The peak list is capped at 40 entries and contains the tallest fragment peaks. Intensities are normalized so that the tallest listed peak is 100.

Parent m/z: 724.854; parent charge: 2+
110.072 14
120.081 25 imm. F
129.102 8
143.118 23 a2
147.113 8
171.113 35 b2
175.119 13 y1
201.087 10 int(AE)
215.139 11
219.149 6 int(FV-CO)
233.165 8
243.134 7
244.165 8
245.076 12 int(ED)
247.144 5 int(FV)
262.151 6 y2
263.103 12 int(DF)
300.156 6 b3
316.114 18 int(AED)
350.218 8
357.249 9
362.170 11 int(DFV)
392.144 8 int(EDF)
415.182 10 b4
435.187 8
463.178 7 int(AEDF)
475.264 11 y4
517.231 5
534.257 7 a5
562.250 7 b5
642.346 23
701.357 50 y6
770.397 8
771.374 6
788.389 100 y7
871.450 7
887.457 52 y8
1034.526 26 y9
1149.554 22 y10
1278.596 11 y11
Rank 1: VAEDFVSPENVSR
Estimated confidence: high
PTMs: none | Share of listed intensity explained: 78% | Backbone bonds with an ion: 9 of 12

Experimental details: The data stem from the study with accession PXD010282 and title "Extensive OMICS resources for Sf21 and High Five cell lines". Species in the dataset: Spodoptera frugiperda and Trichoplusia ni. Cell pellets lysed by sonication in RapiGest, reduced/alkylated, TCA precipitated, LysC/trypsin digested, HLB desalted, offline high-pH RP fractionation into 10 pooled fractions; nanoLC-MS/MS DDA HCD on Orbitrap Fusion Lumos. Experimental condition: strain: Sf21; material: cells; extract: tryptic peptides, high pH reversed-phase prefractionated; method: MaxQuant Andromeda peak list, HCD FTMS. Digested with trypsin. Peaks come from MaxQuant's processed lists, in which most multiply charged fragments are given as 1+.